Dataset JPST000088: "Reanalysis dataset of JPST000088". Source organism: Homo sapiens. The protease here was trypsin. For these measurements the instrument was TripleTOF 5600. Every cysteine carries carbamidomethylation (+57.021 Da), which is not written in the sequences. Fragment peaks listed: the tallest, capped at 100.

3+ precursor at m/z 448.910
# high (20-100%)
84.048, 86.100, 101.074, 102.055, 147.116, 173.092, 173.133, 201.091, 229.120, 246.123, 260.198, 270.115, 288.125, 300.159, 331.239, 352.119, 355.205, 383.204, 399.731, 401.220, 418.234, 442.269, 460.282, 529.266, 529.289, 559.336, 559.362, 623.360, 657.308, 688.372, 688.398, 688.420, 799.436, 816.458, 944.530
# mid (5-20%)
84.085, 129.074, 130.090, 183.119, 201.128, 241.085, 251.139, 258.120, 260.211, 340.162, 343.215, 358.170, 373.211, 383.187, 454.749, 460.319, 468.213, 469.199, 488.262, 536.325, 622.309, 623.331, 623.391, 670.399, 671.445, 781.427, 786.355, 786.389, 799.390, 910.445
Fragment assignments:
y1 +K: 147.116
y2 +L: 260.198
y3 +A: 331.239
y4 +E: 460.282
y5 +V: 559.336
y6 +E: 688.398
y7 +Q: 816.458
y8 +Q: 944.530
y9 2+ +L: 529.289
b2 +AE: 201.091
b3 +S: 288.125
b5 +LQ: 529.266
b6 +Q: 657.308
b7 +E: 786.355
y1-NH3: 130.090
y4-H2O: 442.269
y7-NH3: 799.436
y7-H2O 2+: 399.731
b3-H2O: 270.115
b4-H2O: 383.187
a2: 173.092
VEA internal: 300.159
Imm-E: 102.055
Putative IDs:
  AESLQQEVEALK - firm
Modifications: none
Molecular formula: C57H97N15O22
Monoisotopic mass: 1343.6933 Da
Intensity explained: 47%
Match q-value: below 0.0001
Protein: Dynactin subunit 1 (DCTN1, Q14203)
Protein's organism: Homo sapiens
Neutral mass: 1343.708 Da
Residues whose order the peaks leave open: A1-E2